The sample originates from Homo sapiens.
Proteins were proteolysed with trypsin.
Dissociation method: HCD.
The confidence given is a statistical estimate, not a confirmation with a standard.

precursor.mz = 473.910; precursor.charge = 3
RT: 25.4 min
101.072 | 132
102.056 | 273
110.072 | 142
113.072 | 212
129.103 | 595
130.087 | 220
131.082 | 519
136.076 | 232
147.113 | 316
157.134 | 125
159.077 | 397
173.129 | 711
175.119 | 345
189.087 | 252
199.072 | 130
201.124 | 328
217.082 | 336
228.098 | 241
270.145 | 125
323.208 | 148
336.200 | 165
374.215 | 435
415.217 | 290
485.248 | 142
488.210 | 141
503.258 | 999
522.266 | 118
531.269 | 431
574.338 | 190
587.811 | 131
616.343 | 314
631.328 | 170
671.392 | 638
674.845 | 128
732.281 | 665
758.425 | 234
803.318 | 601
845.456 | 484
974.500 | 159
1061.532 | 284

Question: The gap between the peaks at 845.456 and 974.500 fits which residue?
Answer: Measured gap 129.044 versus residue mass 129.043: a match to glutamate (E).

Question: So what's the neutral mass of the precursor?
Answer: 1418.708 Da, from (m/z − 1.00728) × 3.

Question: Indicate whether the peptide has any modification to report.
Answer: None to report.

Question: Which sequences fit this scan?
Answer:
#1 ASSLSESSPPKAMK	99%

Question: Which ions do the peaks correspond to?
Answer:
- y1, 147.11
- y5, 574.34
- y6, 671.39
- y6²⁺, 336.20
- y7, 758.43
- y8, 845.46
- y9, 974.50
- y10, 1061.53
- y10²⁺, 531.27
- y11²⁺, 587.81
- y12²⁺, 631.33
- y13²⁺, 674.85
- b2, 159.08
- y1-H2O, 129.10
- y1-NH3, 130.09
- y10-H2O²⁺, 522.27
- b3-H2O, 228.10
- a2, 131.08
- int PPK, 323.21
- immonium E, 102.06

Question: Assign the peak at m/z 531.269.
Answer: The peak at m/z 531.269 is y10²⁺: the last 10 residues (SESSPPKAMK), charge 2+.

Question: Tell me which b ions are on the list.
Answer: b2.

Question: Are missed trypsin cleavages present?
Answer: n = 1; after K11.